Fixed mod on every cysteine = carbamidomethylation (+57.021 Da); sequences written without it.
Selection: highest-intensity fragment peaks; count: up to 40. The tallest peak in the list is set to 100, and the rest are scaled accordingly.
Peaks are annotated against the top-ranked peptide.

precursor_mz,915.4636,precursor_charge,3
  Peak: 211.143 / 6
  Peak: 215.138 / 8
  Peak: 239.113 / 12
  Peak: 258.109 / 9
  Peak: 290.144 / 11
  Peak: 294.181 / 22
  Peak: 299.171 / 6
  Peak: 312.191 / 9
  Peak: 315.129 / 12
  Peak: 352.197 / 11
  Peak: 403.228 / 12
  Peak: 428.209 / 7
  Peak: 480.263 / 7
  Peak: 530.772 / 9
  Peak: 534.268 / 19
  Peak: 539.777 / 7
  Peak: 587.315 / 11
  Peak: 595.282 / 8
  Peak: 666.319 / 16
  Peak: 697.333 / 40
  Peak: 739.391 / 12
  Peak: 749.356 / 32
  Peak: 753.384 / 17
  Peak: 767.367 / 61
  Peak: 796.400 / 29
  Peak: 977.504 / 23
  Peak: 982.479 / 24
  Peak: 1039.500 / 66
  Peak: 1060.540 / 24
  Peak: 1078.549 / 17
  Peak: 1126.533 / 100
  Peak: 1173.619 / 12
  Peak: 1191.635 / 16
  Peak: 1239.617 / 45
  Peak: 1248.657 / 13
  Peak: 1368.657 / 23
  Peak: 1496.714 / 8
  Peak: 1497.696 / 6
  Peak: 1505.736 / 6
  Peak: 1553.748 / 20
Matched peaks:
| m/z | ion |
|---|---|
| 290.144 | y2 |
| 403.228 | y3 |
| 534.268 | y4 |
| 697.333 | y5 |
| 796.400 | y6 |
| 982.479 | y7 |
| 1039.500 | y8 |
| 1126.533 | y9 |
| 1239.617 | y10 |
| 1368.657 | y11 |
| 1496.714 | y12 |
| 1553.748 | y13 |
| 239.113 | b2 |
| 352.197 | b3 |
| 595.282 | b5 |
| 666.319 | b6 |
| 767.367 | b7 |
| 977.504 | b9 |
| 1078.549 | b10 |
| 539.777 | b10^2+ |
| 1191.635 | b11 |
| 1248.657 | b12 |
| 753.384 | b14^2+ |
| 749.356 | b7-H2O |
| 1060.540 | b10-H2O |
| 530.772 | b10-H2O^2+ |
| 1173.619 | b11-H2O |
| 587.315 | b11-H2O^2+ |
| 211.143 | int. PL |
| 215.138 | int. LT |
| 258.109 | int. QE |
| 294.181 | int. TPL-H2O |
| 299.171 | int. LGQ |
| 312.191 | int. TPL |
| 315.129 | int. QDA |
| 428.209 | int. LQDA |
Candidate sequences:
1) THLQDATPLTLGQEISGWVYMLDR	99%
Modified residues: none; Elemental formula: C122H190N32O38S; Calculated monoisotopic mass: 2743.3640 Da; Backbone bonds with an ion: 19 of 23; Organism: Bacillus atrophaeus; Residues whose order the peaks leave open: T1-H2, Q4-D5, P8-L9, D23-R24

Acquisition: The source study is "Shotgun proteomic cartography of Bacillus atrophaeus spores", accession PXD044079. The sample was taken from Bacillus atrophaeus ATCC 9372. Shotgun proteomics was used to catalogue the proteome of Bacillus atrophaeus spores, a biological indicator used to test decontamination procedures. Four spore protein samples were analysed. Recorded for this sample: strain: ATCC 9372; material: spores; extract: SDS-PAGE single band, trypsin digest. Proteolytic enzyme: trypsin. The experiment used Q Exactive HF as its mass spectrometer.